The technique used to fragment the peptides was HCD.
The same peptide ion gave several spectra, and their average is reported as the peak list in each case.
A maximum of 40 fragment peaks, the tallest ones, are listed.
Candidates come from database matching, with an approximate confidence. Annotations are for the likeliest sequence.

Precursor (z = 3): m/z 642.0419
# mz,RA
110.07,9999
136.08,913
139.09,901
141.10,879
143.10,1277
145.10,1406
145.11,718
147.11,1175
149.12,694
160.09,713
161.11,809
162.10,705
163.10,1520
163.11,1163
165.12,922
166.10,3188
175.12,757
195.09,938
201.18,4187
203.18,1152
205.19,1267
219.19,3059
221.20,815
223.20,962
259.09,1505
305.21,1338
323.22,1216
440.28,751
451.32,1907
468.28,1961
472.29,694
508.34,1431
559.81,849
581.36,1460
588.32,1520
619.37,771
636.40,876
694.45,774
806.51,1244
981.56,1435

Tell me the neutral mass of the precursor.
1923.104 Da [(m/z − 1.00728) × 3].

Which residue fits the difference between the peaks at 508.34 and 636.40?
Gap: 128.06 | Match: glutamine (Q) | Residue mass: 128.06

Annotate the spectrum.
451.32	y(1) +K(+304.21)
508.34	y(2) +G
636.40	y(3) +Q
806.51	y(5) +GI
472.29	y(6)(2+) +H
468.28	b(1) +(+304.21)-Y
581.36	b(2) +L
694.45	b(3) +L
981.56	b(6) +GTE
559.81	b(7)(2+) +H
588.32	b(8)(2+) +G
619.37	y(3)-17
440.28	a(1)
195.09	internal HG
110.07	immonium H
136.08	immonium Y
305.21	intact tag

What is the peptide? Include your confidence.
#1 (+304.21)-YLLGTEHGIQGK(+304.21), confident, 99%

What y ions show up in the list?
y1, y2, y3, y5 and y6.

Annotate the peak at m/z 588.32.
The signal at m/z 588.32 is annotated b(8)(2+): the first 8 residues (YLLGTEHG), charge 2+.

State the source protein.
Respiratory nitrate reductase 1 alpha chain (narG, P09152), residues 731 to 742.

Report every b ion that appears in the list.
b1, b2, b3, b6, b7 and b8.